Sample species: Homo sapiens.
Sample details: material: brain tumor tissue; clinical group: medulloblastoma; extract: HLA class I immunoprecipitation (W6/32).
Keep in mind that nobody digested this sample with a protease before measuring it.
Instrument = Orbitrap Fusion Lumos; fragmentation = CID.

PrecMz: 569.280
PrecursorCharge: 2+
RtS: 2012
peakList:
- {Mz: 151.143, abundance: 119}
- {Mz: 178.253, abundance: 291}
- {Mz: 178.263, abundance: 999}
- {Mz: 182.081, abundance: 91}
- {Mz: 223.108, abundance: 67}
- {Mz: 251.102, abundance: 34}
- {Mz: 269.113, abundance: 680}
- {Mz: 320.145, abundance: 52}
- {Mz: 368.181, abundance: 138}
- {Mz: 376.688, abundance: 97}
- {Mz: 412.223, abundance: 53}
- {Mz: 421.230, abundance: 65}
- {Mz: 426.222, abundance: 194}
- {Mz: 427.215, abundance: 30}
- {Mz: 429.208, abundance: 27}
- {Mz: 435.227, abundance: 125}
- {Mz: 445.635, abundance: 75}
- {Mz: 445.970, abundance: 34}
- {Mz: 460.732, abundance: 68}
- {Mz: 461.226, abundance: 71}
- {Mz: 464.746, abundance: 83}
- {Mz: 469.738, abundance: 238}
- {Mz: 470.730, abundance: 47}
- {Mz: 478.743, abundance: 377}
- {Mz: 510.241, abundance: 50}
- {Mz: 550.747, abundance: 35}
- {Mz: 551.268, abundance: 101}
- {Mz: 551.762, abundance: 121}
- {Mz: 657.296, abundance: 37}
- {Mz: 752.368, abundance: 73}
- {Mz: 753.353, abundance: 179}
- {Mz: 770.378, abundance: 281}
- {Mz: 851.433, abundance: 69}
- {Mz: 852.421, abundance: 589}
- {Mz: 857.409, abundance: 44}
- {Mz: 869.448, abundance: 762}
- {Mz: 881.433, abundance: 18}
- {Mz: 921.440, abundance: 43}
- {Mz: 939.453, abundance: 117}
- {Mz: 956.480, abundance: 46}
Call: QQRDEIVSY
Estimated confidence: almost certain
Theoretical neutral mass: 1136.5462 Da
Bond coverage: 5 of 8
Protein match: von Willebrand factor (VWF, P04275)
Location: 1448-1456
Protein's organism: Homo sapiens
Observed mass: 1136.545 Da
Fragment annotation: 182.081 = y1, 269.113 = y2, 368.181 = y3, 881.433 = y7, 657.296 = b5, 770.378 = b6, 869.448 = b7, 435.227 = b7^2, 956.480 = b8, 478.743 = b8^2, 251.102 = y2-H2O, 510.241 = b4-H2O, 320.145 = b5-H2O^2, 752.368 = b6-H2O, 753.353 = b6-NH3, 376.688 = b6-H2O^2, 851.433 = b7-H2O, 852.421 = b7-NH3, 426.222 = b7-H2O^2, 939.453 = b8-NH3, 469.738 = b8-H2O^2